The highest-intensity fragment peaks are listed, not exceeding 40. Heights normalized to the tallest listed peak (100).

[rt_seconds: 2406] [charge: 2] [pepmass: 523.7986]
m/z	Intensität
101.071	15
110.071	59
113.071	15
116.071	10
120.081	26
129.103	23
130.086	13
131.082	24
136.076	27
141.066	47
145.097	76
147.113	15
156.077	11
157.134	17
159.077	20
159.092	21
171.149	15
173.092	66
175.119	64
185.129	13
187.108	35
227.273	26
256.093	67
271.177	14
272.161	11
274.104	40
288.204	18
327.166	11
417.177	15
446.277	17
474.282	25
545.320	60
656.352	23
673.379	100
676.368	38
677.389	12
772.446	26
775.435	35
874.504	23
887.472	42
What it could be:
1. TAVVTEWLK (confidence 99%)
Error: +1.8 ppm
Intensity explained: 29%
Cleavages seen: 5 of 8
Measured neutral mass: 1045.583 Da
Ions assigned: y1-H2O = 129.10 | y1-NH3 = 130.09 | a2 = 145.10 | y1 = 147.11 | Imm-W = 159.09 | b2 = 173.09 | b3 = 272.16 | internal-TEW = 417.18 | y3 = 446.28 | y5 = 676.37 | y6 = 775.44 | y7 = 874.50

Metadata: Proteins were cut into peptides with trypsin. Which fragmentation method? HCD.